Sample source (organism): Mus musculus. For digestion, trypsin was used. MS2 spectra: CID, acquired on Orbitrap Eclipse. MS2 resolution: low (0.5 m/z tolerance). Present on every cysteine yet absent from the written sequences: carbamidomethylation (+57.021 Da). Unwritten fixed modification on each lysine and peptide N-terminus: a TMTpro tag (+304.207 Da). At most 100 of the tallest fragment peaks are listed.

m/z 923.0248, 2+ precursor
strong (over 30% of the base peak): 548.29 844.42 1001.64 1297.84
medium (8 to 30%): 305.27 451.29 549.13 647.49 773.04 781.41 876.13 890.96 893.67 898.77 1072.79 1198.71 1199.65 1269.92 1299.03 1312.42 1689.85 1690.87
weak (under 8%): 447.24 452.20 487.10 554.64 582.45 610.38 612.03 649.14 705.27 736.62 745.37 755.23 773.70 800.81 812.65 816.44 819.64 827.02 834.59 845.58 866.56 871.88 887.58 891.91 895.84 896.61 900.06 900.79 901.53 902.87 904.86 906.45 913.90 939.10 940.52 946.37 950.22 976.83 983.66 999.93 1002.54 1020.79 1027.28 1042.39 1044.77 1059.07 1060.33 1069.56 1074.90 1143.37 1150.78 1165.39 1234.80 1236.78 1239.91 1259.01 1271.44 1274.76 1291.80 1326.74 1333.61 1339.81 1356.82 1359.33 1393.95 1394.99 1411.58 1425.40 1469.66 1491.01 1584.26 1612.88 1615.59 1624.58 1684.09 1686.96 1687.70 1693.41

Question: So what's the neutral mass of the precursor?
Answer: Mass (neutral) 1844.035 Da, computed as (m/z − 1.00728) × 2.

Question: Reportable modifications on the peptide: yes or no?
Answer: No, none to report.

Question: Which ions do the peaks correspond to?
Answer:
548.29	y2
1297.84	b9
844.42	b5
1001.64	y6
1198.71	b8
451.29	y1
1299.03	b9 isotope
1072.79	y7
549.13	y2 isotope
1199.65	b8 isotope
647.49	y3
1393.95	y10
610.38	b3
1394.99	y10 isotope
1069.56	b7
845.58	b5 isotope
887.58	y5-NH3
745.37	a4
983.66	y6-H2O
582.45	a3
1002.54	y6 isotope

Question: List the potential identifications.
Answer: FGTYAPQEVPK
Confidence: 0.99

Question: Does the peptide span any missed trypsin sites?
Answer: It has none.

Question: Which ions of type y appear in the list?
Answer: y1, y2, y3, y6, y7 and y10.

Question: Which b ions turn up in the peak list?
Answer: b3, b5, b7, b8 and b9.